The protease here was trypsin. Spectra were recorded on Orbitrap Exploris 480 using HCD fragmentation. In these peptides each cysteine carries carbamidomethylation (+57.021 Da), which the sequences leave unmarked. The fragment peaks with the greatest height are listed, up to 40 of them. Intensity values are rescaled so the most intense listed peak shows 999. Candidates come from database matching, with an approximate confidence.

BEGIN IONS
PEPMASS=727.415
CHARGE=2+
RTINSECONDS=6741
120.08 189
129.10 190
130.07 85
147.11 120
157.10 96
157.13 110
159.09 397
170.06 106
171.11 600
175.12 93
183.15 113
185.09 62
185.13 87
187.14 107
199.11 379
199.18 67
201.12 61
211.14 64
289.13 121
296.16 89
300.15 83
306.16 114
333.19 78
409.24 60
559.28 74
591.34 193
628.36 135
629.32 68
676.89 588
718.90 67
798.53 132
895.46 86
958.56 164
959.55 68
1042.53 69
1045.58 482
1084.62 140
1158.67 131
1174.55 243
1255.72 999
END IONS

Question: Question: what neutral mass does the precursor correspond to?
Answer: Multiplying (m/z − 1.00728) by 2 gives a neutral mass of 1452.815 Da.

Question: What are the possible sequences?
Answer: TPPISCGLLAGVLR, probability 99%

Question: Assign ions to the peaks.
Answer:
  1255.72 y(12)
  171.11 a(2)
  676.89 y(13)(2+)
  1045.58 y(10)
  199.11 b(2)
  129.10 int. GV-CO
  958.56 y(9)
  628.36 y(12)(2+)
  798.53 y(8)
  1158.67 y(11)
  183.15 int. PI-CO
  157.13 int. LA-CO
  157.10 int. GV
  175.12 y(1)
  296.16 b(3)
  185.13 int. LA
  718.90 p-NH3(2+)
  211.14 int. PI
  201.12 int. IS
  409.24 b(4)

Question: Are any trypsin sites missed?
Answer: None present.